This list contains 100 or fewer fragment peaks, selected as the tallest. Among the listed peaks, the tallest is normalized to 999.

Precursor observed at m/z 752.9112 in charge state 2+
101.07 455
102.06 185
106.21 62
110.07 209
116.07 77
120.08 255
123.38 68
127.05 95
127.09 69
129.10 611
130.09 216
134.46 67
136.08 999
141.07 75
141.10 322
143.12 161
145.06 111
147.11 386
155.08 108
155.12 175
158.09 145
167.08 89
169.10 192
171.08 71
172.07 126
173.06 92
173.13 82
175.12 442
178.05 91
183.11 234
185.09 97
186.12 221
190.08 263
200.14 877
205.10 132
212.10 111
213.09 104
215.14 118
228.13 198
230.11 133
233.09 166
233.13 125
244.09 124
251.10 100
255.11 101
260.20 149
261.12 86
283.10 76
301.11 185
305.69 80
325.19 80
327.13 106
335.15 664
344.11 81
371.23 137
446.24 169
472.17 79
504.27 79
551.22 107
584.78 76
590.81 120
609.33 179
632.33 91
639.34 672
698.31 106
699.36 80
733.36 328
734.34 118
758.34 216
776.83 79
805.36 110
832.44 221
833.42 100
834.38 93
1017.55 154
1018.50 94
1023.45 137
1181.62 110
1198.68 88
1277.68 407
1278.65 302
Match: NLPYK[Carbamidomethyl]VTQDELK
Probability: 0.90
Competing matches: none found
Elemental formula: C67H109N17O22
Calculated monoisotopic mass: 1503.7933 Da
Matched intensity: 40%
Bonds covered: 7 of 11
Species: Homo sapiens
Precursor neutral mass: 1503.808 Da
Residues whose order the peaks leave open: N1-L2, V6-Q8, D9-E10
Fragment ions: y1 +K 147.11; y2 +L 260.20; y4 +DE 504.27; y7 +VTQ 832.44; y8 +K[Carbamidomethyl] 1017.55; y9^2 +Y 590.81; y10 +P 1277.68; y10^2 639.34; b2 +NL 228.13; b3 +P 325.19; y1-18 129.10; y1-17 130.09; y3-18 371.23; a2 200.14; int PYK[Carbamidomethyl] 446.24; imm(Q) 101.07; imm(E) 102.06; imm(Y) 136.08

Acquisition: The study covers Escherichia coli and Homo sapiens. The study presents Orthogonal Organic Phase Separation (OOPS), a method that enriches RNA-binding proteins from the interface of an acid guanidinium-phenol-chloroform extraction, for proteomics. It is applied to human cell lines and E. coli, including UV-crosslinked versus non-crosslinked samples and a cell-cycle arrest model. Sample conditions: strain: HEK-293; material: cells; method: Q Exactive, data-dependent HCD, unlabeled. Cleaved with trypsin. Fragmentation: HCD.